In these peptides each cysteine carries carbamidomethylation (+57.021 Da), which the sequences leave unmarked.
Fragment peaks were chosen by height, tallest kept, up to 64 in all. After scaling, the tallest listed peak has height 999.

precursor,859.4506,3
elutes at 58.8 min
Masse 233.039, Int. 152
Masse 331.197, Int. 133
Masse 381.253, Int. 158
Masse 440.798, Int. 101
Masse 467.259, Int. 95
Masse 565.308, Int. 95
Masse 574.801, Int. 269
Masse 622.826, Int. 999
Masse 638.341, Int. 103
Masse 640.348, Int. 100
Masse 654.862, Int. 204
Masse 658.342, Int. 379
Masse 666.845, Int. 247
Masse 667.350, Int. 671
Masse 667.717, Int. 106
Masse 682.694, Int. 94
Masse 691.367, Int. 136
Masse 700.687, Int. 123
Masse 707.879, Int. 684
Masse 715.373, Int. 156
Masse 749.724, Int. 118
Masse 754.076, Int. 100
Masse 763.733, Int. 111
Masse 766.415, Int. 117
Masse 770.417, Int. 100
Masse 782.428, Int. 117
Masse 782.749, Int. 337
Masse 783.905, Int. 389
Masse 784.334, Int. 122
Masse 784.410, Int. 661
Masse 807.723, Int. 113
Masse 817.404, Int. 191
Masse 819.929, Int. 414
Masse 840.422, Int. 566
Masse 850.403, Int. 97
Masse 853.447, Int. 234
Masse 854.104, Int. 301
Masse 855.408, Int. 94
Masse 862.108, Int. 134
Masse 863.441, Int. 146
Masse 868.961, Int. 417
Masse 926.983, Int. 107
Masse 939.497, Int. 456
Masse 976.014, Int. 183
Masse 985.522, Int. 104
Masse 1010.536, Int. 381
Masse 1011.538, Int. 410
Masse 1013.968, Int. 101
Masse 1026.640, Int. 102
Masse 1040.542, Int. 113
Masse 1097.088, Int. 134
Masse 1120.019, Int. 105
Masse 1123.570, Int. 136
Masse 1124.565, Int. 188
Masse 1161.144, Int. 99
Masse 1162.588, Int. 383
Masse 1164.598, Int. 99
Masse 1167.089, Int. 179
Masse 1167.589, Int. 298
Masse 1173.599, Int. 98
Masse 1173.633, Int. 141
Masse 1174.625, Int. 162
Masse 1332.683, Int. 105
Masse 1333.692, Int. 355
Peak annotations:
y3 331.197
y12++ 622.826
y13++ 658.342
b13++ 666.845
y14++ 707.879
b14++ 715.373
y23+++ 782.749
b15++ 783.905
b15++ isotope 784.410
y8 840.422
b8 853.447
b17++ 868.961
y9 939.497
y19++ 976.014
y10 1010.536
y10 isotope 1011.538
b22++ 1123.570
b11 1162.588
y23-H2O++ 1164.598
b23++ 1167.089
b23++ isotope 1167.589
y23++ 1173.633
b13 1332.683
Leading candidate: TEGPIQARPPDVAPHAVGFSAFSPK
Match confidence: firm
Also possible: -
Modified residues: none; Calculated monoisotopic mass: 2575.3183 Da; Share of listed intensity explained: 56%; Backbone bonds with an ion: 12 of 24; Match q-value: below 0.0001; Neutral mass: 2575.330 Da; Residues the ladder does not order: T1-E2, G3-Q6, A7-R8, P9-D11, G18-F22, P24-K25

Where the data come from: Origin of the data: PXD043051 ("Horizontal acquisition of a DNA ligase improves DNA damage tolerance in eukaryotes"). Organism(s): Adineta vaga. Conditions of this sample: material: whole animal soluble protein extract. The proteins underwent trypsin digestion. Instrument of acquisition: timsTOF Pro.